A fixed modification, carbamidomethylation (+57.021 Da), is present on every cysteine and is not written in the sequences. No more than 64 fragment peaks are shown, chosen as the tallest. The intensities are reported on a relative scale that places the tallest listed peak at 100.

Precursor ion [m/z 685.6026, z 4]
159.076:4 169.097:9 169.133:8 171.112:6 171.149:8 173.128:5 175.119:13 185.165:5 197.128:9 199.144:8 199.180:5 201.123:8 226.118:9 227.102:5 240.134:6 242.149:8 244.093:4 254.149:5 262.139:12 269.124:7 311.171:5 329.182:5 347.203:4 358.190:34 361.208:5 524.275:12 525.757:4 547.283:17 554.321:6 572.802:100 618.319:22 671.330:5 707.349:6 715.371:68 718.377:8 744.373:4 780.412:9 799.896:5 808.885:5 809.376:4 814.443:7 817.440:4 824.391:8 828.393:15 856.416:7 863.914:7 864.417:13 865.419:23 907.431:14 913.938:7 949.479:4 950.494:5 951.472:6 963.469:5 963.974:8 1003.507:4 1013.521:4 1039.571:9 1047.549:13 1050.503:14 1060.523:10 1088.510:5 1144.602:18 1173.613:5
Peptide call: LSDGGTCPVVHLHGALDPVVPAAETAR (confidence 0.90)
Elemental formula: C118H191N35O38S
Theoretical neutral mass: 2738.3810 Da
Precursor mass error: +0.1 ppm
Intensity explained: 35%
Protein's organism: Ruegeria pomeroyi
Precursor neutral mass: 2738.381 Da
Residues whose order the peaks leave open: L1-S2, D3-D17, A23-E24, T25-A26
Peak assignments: a2 (173.128); y1 (175.119); b2 (201.123); internal PAA (240.134); internal GAL (242.149); y3 (347.203); y7^2 (358.190); y5 (547.283); y6 (618.319); y7 (715.371); y8 (814.443); b17-18^2 (856.416); b17^2 (865.419); b18^2 (913.938); b19^2 (963.469); b19^2 13C (963.974)

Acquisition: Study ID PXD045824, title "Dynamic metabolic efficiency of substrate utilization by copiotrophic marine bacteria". The study covers Alteromonas macleodii and Ruegeria pomeroyi DSS-3. Recorded for this sample: strain: DSS-3; material: cells; medium: acetate. Proteolysis was carried out with trypsin. The experiment used Orbitrap Fusion as its mass spectrometer.